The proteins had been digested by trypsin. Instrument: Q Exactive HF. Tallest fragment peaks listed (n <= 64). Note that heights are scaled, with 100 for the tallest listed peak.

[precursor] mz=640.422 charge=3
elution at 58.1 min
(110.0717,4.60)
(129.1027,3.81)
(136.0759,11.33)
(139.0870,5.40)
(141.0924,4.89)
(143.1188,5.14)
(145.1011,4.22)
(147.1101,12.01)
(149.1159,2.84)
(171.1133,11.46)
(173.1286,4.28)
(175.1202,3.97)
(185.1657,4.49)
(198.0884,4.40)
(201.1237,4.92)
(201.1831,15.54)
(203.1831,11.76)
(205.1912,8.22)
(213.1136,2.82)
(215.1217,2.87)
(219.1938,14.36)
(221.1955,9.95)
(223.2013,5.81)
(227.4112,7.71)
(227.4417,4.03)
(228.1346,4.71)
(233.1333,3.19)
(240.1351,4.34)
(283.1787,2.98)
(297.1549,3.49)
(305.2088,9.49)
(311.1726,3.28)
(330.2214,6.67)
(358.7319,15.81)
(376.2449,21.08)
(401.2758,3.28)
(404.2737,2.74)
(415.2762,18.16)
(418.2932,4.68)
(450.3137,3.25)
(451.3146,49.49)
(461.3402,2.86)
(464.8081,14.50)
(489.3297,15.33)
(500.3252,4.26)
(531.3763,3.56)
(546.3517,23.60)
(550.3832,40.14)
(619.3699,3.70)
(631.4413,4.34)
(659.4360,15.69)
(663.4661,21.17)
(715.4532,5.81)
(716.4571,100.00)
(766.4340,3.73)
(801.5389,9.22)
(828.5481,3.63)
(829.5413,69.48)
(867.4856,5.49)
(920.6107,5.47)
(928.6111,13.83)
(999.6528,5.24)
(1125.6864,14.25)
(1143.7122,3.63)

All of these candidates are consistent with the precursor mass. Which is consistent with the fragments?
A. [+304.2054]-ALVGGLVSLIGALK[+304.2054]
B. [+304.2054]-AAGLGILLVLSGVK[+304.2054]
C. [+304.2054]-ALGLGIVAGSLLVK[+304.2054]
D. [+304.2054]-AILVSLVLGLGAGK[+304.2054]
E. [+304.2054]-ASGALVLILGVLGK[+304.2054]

The answer is C.

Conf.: 0.99
Matched peaks:
m/z 451.3146: y1
m/z 550.3832: y2
m/z 663.4661: y3
m/z 920.6107: y6
m/z 376.2449: b1
m/z 489.3297: b2
m/z 546.3517: b3
m/z 659.4360: b4
m/z 716.4571: b5
m/z 829.5413: b6
m/z 928.6111: b7
m/z 999.6528: b8
m/z 1143.7122: b10
m/z 1125.6864: b10-H2O
m/z 461.3402: a2
m/z 631.4413: a4
m/z 143.1188: int(LG-CO)
m/z 171.1133: int(LG)
m/z 173.1286: int(SL-CO)
m/z 201.1237: int(SL)
m/z 228.1346: int(GLG)
m/z 305.2088: whole tag